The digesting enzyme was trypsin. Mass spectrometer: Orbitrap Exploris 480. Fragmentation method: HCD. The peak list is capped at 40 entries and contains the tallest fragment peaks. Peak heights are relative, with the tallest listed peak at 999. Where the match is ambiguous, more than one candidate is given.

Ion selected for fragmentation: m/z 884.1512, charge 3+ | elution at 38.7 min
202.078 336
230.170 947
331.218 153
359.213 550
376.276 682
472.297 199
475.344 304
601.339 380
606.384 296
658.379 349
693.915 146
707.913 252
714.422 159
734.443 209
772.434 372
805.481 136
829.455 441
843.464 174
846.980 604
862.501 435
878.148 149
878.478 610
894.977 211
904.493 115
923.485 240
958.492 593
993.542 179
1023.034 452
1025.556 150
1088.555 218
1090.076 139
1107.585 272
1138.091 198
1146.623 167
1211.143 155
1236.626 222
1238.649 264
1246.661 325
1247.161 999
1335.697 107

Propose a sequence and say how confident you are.
(+229.16)-EIELEDK(+229.16)VENMGAQMVK(+229.16)
Match confidence: very high

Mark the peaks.
| m/z | ion |
|---|---|
| 376.276 | y1 |
| 475.344 | y2 |
| 606.384 | y3 |
| 734.443 | y4 |
| 805.481 | y5 |
| 862.501 | y6 |
| 993.542 | y7 |
| 1107.585 | y8 |
| 1236.626 | y9 |
| 1335.697 | y10 |
| 846.980 | y11^2+ |
| 904.493 | y12^2+ |
| 1025.556 | y14^2+ |
| 1090.076 | y15^2+ |
| 1146.623 | y16^2+ |
| 359.213 | b1 |
| 472.297 | b2 |
| 601.339 | b3 |
| 714.422 | b4 |
| 843.464 | b5 |
| 958.492 | b6 |
| 658.379 | b7^2+ |
| 707.913 | b8^2+ |
| 772.434 | b9^2+ |
| 829.455 | b10^2+ |
| 894.977 | b11^2+ |
| 923.485 | b12^2+ |
| 1023.034 | b14^2+ |
| 1088.555 | b15^2+ |
| 1138.091 | b16^2+ |
| 331.218 | a1 |
| 878.148 | parent-18^3+ |
| 878.478 | parent-17^3+ |
| 230.170 | tag ion |

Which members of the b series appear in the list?
b1, b2, b3, b4, b5, b6, b7, b8, b9, b10, b11, b12, b14, b15 and b16.